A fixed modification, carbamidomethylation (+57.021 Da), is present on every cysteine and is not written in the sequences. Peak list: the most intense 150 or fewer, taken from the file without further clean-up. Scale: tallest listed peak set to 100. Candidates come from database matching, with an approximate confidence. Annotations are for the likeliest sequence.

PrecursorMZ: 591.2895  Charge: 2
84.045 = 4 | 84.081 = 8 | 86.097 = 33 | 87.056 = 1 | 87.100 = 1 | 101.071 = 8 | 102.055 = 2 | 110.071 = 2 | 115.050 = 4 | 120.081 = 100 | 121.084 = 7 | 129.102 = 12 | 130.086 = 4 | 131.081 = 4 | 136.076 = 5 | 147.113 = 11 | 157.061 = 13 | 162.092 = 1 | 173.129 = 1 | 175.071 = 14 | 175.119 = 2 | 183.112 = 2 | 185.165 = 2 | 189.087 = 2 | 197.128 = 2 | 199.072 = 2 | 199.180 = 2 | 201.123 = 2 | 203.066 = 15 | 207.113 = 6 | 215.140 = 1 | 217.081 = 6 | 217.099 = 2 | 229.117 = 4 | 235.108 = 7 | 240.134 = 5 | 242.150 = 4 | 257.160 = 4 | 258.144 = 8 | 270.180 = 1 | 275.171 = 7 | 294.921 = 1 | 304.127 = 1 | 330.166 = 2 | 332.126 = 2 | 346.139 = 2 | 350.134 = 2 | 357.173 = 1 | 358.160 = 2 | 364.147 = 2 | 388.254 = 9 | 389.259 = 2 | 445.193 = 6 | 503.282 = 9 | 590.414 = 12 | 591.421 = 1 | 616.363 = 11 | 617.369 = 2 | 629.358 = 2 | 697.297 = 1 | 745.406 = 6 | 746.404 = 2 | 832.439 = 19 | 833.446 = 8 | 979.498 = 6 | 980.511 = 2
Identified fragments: 84.05 [imm. E-18], 84.08 [imm. K-17], 86.10 [imm. L/I], 87.10 [imm. L/I iso1], 101.07 [imm. Q], 102.06 [imm. E], 120.08 [imm. F], 121.08 [imm. F iso1], 129.10 [y1-18], 130.09 [y1-17], 147.11 [y1], 175.07 [a2], 189.09 [int(SE-28)], 199.07 [int(SE-18)], 201.12 [int(ID-28)], 203.07 [b2], 207.11 [int(FS-28)], 217.08 [int(SE)], 229.12 [int(ID)], 235.11 [int(FS)], 242.15 [int(LQ)], 257.16 [y2-18], 258.14 [y2-17], 275.17 [y2], 330.17 [int(SEI)], 332.13 [b3-18], 346.14 [int(FSE-18)], 350.13 [b3], 357.17 [int(DLQ)], 358.16 [int(EID)], 364.15 [int(FSE)], 388.25 [y3], 389.26 [y3 iso1], 445.19 [int(SEID)], 503.28 [y4], 616.36 [y5], 617.37 [y5 iso1], 745.41 [y6], 746.40 [y6 iso1], 832.44 [y7], 833.45 [y7 iso1], 979.50 [y8]
Proposed peptide: SDFSEIDLQK, confident
Modifications: none
Mass error: +2.8 ppm
Bond coverage: 8 of 9
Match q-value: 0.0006
Neutral mass: 1180.564 Da

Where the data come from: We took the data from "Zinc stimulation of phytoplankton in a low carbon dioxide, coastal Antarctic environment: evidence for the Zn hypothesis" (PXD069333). The sample: organism: marine phytoplankton community (marine metagenome); material: seawater particulate biomass on GFF filter; setting: coastal Antarctic surface ocean, shipboard incubation; treatment: iron. The protease used was trypsin. The mass spectrometer was Orbitrap Fusion.